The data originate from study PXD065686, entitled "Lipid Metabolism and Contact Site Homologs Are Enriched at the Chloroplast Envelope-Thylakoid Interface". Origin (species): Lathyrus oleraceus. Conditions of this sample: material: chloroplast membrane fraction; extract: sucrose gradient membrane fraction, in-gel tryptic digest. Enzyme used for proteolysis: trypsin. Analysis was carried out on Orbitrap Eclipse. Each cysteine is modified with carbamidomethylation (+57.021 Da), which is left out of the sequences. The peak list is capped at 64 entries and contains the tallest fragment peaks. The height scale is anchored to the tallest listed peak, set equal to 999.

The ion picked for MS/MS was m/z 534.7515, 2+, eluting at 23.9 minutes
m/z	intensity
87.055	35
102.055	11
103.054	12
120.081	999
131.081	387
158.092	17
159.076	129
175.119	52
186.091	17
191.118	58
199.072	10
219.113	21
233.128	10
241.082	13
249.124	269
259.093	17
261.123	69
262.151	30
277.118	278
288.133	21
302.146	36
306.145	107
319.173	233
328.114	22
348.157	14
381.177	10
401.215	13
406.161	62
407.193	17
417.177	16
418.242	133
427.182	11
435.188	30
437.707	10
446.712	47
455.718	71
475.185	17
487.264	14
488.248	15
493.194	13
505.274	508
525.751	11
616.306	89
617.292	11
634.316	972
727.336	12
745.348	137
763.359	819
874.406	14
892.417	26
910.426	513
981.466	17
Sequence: SAFEESVGSR
ID confidence: secure, 99%
Competing matches: -
Theoretical neutral mass: 1067.4884 Da | Precursor error: +0.1 ppm | Intensity explained: 96% | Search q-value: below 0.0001 | Protein: Chalcone isomerase domain-containing protein (KIW84_032202, A0A9D4XV48) | Observed mass: 1067.488 Da | Stretches of unproven order: none
Peaks accounted for: y1 at 175.119; y2 at 262.151; y3 at 319.173; y4 at 418.242; y5 at 505.274; y6 at 634.316; y7 at 763.359; y8 at 910.426; y8(2+) at 455.718; y9 at 981.466; b2 at 159.076; b3 at 306.145; b4 at 435.188; y1-NH3 at 158.092; y3-NH3 at 302.146; y4-NH3 at 401.215; y5-H2O at 487.264; y5-NH3 at 488.248; y6-H2O at 616.306; y6-NH3 at 617.292; y7-H2O at 745.348; y8-H2O at 892.417; y8-H2O(2+) at 446.712; b3-H2O at 288.133; b4-H2O at 417.177; a2 at 131.081; a4 at 407.193; parent-H2O(2+) at 525.751; AF-CO internal at 191.118; AF internal at 219.113; EE-H2O internal at 241.082; FE-CO internal at 249.124; EE internal at 259.093; FE internal at 277.118; AFE internal at 348.157; FEE internal at 406.161; FEES internal at 493.194; E immonium at 102.055; F immonium at 120.081